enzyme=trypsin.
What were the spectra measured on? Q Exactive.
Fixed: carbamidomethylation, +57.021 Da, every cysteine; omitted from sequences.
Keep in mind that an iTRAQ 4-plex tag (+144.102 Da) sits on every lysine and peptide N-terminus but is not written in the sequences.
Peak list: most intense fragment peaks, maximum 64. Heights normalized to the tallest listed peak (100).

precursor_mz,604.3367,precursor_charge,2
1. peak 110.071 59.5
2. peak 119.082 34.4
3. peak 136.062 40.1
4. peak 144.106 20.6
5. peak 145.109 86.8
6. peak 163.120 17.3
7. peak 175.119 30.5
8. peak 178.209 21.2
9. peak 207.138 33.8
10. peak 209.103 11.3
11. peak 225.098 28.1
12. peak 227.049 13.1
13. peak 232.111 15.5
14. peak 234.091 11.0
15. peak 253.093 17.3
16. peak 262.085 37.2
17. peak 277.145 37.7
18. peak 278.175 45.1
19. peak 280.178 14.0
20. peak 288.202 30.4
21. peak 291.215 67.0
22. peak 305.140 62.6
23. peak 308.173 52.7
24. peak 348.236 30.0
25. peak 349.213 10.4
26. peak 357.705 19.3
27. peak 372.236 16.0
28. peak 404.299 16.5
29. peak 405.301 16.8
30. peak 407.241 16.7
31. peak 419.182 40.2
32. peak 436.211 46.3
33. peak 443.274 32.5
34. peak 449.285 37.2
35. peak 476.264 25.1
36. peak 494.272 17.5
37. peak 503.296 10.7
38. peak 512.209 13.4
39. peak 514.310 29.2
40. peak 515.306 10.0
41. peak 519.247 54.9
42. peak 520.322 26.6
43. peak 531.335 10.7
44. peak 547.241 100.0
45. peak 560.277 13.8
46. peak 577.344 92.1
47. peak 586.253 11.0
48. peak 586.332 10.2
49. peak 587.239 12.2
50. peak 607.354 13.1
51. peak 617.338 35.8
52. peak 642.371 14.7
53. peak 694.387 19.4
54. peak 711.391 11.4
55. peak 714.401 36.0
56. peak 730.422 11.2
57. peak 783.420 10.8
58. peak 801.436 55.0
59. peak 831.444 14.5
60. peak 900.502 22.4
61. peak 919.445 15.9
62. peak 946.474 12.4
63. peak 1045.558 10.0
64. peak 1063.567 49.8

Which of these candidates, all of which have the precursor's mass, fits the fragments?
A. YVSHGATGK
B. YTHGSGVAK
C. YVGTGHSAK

YVSHGATGK, labeled A.

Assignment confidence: confident
Peak labels:
immonium H 110.071
whole tag 145.109
a1 280.178
y1 291.215
b1 308.173
y2 348.236
y6(2+) 357.705
b2 407.241
y3 449.285
b3-H2O 476.264
b3 494.272
y4-NH3 503.296
y4 520.322
y5 577.344
y6 714.401
y7-H2O 783.420
y7 801.436
y8 900.502